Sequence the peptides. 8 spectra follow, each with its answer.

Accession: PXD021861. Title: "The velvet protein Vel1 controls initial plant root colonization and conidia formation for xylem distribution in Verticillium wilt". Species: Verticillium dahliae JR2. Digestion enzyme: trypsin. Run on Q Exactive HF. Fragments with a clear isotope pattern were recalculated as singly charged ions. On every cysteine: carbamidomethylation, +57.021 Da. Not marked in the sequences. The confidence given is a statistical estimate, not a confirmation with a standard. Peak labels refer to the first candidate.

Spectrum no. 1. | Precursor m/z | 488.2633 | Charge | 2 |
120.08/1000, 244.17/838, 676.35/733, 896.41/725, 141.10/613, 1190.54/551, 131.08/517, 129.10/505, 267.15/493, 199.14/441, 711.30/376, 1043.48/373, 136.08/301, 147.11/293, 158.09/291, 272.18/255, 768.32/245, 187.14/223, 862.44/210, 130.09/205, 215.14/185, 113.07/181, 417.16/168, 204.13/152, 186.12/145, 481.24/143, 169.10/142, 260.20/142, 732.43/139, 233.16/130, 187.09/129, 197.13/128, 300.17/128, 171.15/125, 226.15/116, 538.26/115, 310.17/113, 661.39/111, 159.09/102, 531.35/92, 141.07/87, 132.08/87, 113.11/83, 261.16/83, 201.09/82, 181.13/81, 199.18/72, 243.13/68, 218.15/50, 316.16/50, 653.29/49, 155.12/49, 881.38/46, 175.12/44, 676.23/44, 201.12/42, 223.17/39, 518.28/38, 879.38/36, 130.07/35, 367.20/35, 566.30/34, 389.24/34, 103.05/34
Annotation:
y1-H2O 129.10
y1-NH3 130.09
y1 147.11
W immonium 159.09
y2 260.20
a2 272.18
b2 300.17
y3 389.24
y4 518.28
y6 676.35
y7 862.44
Peptide: LWSAEEIK
Chance of being right: 99%

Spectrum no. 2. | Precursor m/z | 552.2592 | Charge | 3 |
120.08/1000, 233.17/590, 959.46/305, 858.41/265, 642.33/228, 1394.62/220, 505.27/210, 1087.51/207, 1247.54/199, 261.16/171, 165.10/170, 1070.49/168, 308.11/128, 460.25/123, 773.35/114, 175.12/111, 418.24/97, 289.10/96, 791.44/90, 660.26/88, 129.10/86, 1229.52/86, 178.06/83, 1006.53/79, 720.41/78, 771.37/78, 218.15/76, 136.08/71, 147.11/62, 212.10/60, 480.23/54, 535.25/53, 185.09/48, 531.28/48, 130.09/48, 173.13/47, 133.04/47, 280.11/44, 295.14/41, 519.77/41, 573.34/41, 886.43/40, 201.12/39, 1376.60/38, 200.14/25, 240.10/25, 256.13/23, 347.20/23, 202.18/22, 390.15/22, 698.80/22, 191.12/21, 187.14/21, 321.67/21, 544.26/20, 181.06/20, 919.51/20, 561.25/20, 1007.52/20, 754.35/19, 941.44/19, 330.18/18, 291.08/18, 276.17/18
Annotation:
F immonium 120.08
C(cam) immonium 133.04
y3-H2O(2+) 165.10
y1 175.12
a2 233.17
b2 261.16
y2 276.17
int. FC-CO 280.11
int. CQ 289.10
int. FC 308.11
y6(2+) 321.67
y3-NH3 330.18
y3 347.20
int. CQT 390.15
y4 418.24
y9(2+) 480.23
y5 505.27
y10-H2O(2+) 535.25
y10(2+) 544.26
y6 642.33
y13(2+) 754.35
y7 771.37
y8 858.41
y9-H2O 941.44
y9 959.46
y10-NH3 1070.49
y10 1087.51
y11-H2O 1229.52
y11 1247.54
y12-H2O 1376.60
y12 1394.62
Peptide: FLFCQTSEHSAATR
Chance of being right: 99%

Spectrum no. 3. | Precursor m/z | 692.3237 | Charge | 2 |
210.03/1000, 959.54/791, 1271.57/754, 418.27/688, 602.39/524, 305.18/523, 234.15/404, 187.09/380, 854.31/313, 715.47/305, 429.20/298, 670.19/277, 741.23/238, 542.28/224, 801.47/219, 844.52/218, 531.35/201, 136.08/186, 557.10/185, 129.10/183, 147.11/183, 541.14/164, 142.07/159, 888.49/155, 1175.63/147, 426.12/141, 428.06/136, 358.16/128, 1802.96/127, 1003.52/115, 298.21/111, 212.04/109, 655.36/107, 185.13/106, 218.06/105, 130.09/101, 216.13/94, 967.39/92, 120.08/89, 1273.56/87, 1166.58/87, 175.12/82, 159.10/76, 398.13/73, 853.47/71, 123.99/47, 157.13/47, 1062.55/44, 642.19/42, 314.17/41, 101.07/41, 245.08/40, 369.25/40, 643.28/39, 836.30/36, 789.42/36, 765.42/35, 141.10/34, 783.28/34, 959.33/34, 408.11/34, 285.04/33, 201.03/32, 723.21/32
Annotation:
Y immonium 136.08
y1 175.12
b2 218.06
y7 801.47
y8 888.49
y9 1003.52
y10 1166.58
Peptide: GCYDSPAMTLLR
Chance of being right: 90%

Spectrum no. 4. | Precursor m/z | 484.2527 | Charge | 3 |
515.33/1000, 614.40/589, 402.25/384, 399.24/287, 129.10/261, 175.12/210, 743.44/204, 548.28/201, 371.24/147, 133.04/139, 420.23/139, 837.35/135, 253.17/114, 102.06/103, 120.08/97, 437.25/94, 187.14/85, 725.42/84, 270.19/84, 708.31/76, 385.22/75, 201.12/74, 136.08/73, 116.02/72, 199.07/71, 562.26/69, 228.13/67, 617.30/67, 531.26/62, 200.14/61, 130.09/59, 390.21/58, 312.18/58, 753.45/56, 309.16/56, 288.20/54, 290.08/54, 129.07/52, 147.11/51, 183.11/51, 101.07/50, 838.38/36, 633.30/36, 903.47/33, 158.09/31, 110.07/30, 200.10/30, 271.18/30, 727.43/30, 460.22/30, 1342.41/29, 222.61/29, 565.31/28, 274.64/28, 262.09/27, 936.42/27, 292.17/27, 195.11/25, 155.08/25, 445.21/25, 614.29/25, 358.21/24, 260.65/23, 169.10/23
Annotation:
Q immonium 101.07
E immonium 102.06
int. GA 129.07
C(cam) immonium 133.04
Y immonium 136.08
y1-NH3 158.09
y1 175.12
int. AQ 200.10
int. IN-CO 200.14
int. IN 228.13
int. CE-CO 262.09
y2-H2O 270.19
y2-NH3 271.18
b5(2+) 274.64
y2 288.20
int. CE 290.08
b2 292.17
y3-NH3 385.22
y3 402.25
b4 420.23
y4 515.33
b5-NH3 531.26
b5 548.28
y5 614.40
b6 708.31
y6-H2O 725.42
y6 743.44
b7 837.35
y7 903.47
b8 936.42
Peptide: KYGAQCEVINLR
Chance of being right: 99%

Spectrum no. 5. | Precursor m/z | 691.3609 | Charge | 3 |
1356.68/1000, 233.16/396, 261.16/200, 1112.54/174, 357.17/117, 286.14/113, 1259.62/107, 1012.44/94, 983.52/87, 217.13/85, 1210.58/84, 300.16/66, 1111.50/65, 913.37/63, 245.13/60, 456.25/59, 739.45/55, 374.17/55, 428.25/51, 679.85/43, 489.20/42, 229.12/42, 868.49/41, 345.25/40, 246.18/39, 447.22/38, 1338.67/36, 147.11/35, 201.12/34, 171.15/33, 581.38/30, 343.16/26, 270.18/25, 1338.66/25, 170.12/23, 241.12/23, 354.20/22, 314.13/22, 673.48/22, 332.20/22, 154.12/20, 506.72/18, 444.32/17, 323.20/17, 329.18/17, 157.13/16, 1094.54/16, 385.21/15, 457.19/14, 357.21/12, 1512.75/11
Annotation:
y1 147.11
int. DL-CO 201.12
int. PF-CO 217.13
int. DL 229.12
a2 233.16
int. PF 245.13
y2 246.18
b2 261.16
int. LGV 270.18
int. DLG 286.14
int. LAD 300.16
b3 332.20
y3 345.25
int. ADLG 357.17
int. PFE 374.17
int. DLGV 385.21
y4 444.32
b4 447.22
int. PFED 489.20
y5 581.38
y7 739.45
y8 868.49
y9 983.52
y11 1259.62
y12-H2O 1338.67
y12 1356.68
Peptide: FLADLGVPFEDEGTHVVVK
Chance of being right: 99%

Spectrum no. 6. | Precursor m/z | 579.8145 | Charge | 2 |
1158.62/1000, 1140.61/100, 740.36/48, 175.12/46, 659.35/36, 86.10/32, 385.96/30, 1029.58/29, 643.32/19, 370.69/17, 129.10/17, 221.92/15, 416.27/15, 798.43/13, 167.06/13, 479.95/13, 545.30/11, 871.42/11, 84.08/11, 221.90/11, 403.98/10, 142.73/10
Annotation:
L/I immonium 86.10
y1 175.12
y3 416.27
y4 545.30
y5 659.35
y6-NH3 798.43
b7 871.42
y8 1029.58
parent 1158.62
Peptide: ETLRNEQIR
Chance of being right: 90%

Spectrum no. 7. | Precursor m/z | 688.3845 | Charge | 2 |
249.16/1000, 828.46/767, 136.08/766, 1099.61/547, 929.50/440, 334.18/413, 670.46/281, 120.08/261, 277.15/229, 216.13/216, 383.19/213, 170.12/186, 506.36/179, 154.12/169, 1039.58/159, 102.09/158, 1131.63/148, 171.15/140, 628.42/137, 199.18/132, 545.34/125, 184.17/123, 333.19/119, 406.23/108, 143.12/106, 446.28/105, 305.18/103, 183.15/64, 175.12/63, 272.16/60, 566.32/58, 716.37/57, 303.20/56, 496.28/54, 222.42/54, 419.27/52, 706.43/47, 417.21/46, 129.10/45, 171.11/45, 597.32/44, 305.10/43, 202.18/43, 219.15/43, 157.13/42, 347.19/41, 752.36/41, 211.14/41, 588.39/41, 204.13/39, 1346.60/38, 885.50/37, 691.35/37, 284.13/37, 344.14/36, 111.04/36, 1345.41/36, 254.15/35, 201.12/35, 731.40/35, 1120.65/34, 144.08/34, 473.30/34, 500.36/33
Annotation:
y1-H2O 129.10
Y immonium 136.08
int. IG-CO 143.12
int. IG 171.11
a2 249.16
int. GIT 272.16
b2 277.15
int. PGE 284.13
y2 333.19
b3 334.18
int. PGEV 383.19
y3 446.28
int. PGEVI 496.28
y4 545.34
y6 731.40
y7 828.46
y8 929.50
y10 1099.61
Peptide: YIGITPGEVIWK
Chance of being right: 99%

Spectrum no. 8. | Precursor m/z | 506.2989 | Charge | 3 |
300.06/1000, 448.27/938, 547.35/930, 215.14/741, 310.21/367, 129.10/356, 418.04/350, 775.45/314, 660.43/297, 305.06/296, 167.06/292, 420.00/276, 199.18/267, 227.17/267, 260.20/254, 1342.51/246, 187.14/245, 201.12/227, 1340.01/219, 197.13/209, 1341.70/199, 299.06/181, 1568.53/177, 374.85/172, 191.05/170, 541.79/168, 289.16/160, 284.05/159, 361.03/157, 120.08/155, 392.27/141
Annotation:
y1-H2O 129.10
a2 187.14
b2-H2O 197.13
int. LL-CO 199.18
b2 215.14
int. LL 227.17
y2 260.20
b3-H2O 310.21
y4 448.27
y5 547.35
y6 660.43
y7 775.45
Peptide: LTLLETADLVSTLK
Chance of being right: 90%